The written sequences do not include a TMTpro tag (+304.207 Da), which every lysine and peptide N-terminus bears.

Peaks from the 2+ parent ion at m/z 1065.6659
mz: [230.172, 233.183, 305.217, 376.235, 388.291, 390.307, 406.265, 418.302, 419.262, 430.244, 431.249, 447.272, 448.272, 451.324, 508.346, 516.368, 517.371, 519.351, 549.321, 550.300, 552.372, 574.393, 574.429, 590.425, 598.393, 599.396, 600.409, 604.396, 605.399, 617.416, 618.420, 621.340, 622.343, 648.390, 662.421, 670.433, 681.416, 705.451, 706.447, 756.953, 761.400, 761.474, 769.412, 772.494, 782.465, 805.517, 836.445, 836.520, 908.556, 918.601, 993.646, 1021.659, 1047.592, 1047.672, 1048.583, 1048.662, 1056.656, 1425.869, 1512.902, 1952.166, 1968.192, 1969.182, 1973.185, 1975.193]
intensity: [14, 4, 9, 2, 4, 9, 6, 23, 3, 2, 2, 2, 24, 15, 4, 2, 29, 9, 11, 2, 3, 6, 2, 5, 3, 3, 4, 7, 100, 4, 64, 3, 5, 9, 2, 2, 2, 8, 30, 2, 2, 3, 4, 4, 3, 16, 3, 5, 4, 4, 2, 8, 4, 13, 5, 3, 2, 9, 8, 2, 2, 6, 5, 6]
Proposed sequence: TLVSPNKTETK
Confidence in the match: high, 99%
Other contenders: none in contention
Molecular formula: C76[13C]21H167N17[15N]6O28
Monoisotopic mass: 2129.2878 Da
Precursor error: +13.8 ppm
Backbone bonds with an ion: 8 of 10
Organism: Mus musculus
Neutral mass: 2129.317 Da
Order not fixed by the main ion series: P5-K7
What each peak is:
305.217: whole tag
406.265: b1
451.324: y1
519.351: b2
552.372: y2
590.425: a3
600.409: b3-H2O
618.420: b3
681.416: y3
705.451: b4
756.953: y8^2+
782.465: y4
1056.656: parent-H2O^2+
1425.869: y7
1512.902: y8

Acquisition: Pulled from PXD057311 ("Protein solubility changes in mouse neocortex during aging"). Biological source: Mus musculus. Digested with trypsin. Spectra from Orbitrap Exploris 480, fragmentation method HCD.